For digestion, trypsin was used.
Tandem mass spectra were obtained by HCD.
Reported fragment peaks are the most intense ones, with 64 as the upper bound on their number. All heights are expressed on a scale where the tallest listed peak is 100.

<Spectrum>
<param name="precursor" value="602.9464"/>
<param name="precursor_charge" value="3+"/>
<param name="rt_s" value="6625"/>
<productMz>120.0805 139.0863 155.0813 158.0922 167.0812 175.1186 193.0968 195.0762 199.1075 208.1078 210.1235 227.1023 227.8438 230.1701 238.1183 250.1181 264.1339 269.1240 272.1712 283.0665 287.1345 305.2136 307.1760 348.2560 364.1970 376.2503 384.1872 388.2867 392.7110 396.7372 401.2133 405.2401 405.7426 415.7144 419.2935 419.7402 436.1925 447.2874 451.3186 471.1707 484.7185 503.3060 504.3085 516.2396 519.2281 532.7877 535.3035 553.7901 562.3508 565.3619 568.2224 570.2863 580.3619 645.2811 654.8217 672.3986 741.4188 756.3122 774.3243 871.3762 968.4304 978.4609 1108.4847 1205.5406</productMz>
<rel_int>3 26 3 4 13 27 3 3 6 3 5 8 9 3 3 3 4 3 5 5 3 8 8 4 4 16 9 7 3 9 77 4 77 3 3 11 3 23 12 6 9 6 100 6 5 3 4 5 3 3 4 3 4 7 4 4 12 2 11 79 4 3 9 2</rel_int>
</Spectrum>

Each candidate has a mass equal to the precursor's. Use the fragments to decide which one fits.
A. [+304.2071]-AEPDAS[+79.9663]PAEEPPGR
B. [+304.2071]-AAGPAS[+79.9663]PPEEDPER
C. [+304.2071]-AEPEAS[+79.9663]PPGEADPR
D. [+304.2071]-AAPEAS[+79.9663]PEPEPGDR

Choose B, [+304.2071]-AAGPAS[+79.9663]PPEEDPER. Count of matched b and y ions: 2 for A, 14 for B, 3 for C and 4 for D.

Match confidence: very high, 99%
Peaks accounted for:
155.0813: int(GP)
158.0922: y1-NH3
175.1186: y1
199.1075: int(PE-CO)
227.1023: int(PE)
287.1345: y2-NH3
305.2136: cleaved tag
348.2560: a1
376.2503: b1
384.1872: y3-NH3
401.2133: y3
419.2935: a2
436.1925: y7++
447.2874: b2
471.1707: int(PEED)
484.7185: y8++
504.3085: b3
516.2396: y4
519.2281: y9-H3PO4++
568.2224: y9++
570.2863: precursor-H3PO4+++
645.2811: y5
672.3986: b5
741.4188: b6-H3PO4
756.3122: y6-H2O
774.3243: y6
871.3762: y7
968.4304: y8
1108.4847: y10-H3PO4
1205.5406: y11-H3PO4